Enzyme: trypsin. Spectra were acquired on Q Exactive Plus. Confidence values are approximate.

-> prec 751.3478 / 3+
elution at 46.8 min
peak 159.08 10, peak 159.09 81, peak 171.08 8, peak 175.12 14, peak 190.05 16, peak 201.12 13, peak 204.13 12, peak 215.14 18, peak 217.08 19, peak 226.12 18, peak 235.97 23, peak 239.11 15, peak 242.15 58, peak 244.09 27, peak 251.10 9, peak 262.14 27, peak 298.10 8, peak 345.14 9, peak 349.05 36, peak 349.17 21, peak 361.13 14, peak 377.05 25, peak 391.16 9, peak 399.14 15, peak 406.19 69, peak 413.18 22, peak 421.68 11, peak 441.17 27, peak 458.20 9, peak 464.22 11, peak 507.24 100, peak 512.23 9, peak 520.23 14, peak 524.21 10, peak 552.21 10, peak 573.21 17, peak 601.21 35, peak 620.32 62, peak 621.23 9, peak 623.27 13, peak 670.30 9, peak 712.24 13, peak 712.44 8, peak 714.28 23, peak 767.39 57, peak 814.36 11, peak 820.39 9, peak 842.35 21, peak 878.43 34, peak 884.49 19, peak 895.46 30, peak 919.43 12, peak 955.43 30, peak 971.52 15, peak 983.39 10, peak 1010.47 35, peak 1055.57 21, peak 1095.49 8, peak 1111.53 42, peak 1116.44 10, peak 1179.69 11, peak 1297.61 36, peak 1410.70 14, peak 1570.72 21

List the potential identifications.
LQSDTHC(+57.02)LWTDQFLTGSDK
Conf.: 0.99
Competing matches: none found

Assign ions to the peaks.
[(159.08, "int. TG"), (159.09, "imm(W)"), (215.14, "int. LT"), (217.08, "int. DT"), (239.11, "int. TH"), (242.15, "b2+"), (244.09, "int. DQ"), (262.14, "y2+"), (298.10, "int. HC(+57.02)"), (345.14, "int. TDQ"), (349.17, "y3+"), (361.13, "int. TGSD"), (391.16, "int. DQF"), (399.14, "int. THC(+57.02)"), (406.19, "y4+"), (421.68, "b7++"), (507.24, "y5+"), (512.23, "int. THC(+57.02)L"), (620.32, "y6+"), (670.30, "b11-H2O++"), (767.39, "y7+"), (814.36, "a7+"), (842.35, "b7+"), (878.43, "y8-NH3+"), (895.46, "y8+"), (955.43, "b8+"), (1010.47, "y9+"), (1111.53, "y10+"), (1297.61, "y11+"), (1410.70, "y12+"), (1570.72, "y13+")]

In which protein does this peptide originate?
Metalloproteinase inhibitor 1 (TIMP1, A0A8C0N3C9), residues 212 to 230.

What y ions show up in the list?
y2, y3, y4, y5, y6, y7, y8, y9, y10, y11, y12 and y13.

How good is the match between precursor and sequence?
The calculated m/z is 751.3478, so the error is 0.0 ppm.

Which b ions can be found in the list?
b2, b7 and b8.